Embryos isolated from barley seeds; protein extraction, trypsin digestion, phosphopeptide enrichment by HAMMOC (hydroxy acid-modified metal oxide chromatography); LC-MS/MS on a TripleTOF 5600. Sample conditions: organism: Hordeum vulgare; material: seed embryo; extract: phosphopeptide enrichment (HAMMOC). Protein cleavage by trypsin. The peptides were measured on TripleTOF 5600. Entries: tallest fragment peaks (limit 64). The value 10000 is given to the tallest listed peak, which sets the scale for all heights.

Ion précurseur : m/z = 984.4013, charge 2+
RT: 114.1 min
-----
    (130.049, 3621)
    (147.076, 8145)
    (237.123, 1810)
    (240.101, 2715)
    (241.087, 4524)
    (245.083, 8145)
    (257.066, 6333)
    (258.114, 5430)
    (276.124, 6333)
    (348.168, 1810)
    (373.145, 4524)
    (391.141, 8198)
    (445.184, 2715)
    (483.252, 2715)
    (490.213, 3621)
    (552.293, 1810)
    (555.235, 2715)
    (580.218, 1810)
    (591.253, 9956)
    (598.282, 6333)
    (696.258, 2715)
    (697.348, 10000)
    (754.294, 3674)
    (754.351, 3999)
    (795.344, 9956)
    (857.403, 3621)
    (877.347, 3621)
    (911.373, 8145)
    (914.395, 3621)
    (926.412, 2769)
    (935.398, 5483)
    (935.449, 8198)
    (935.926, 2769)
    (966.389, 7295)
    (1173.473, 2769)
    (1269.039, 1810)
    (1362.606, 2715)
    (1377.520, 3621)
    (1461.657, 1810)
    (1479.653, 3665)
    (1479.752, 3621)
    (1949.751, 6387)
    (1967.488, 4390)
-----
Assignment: VDS[+79.9663]KGEVC[+57.0215]GTTYTVDEQ
Posterior probability: 99%
Modifications: phosphorylation on S3 and carbamidomethylation on C8 | Calculated monoisotopic mass: 1966.7867 Da | Mass error: +0.7 ppm | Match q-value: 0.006 | Precursor neutral mass: 1966.788 Da | Peptide ends: one end was not made by the enzyme
Marked peaks: 147.076: y_1 | 276.124: y_2 | 391.141: y_3 | 490.213: y_4 | 591.253: y_5 | 1173.473: y_10 | 877.347: y_15(2+) | 696.258: b_6 | 795.344: b_7 | 1377.520: b_12 | 911.373: b_16(2+) | 130.049: y_1-NH3 | 598.282: b_6-H3PO4 | 697.348: b_7-H3PO4 | 914.395: b_9-H3PO4 | 1479.653: b_14-H3PO4 | 935.398: precursor-H3PO4(2+)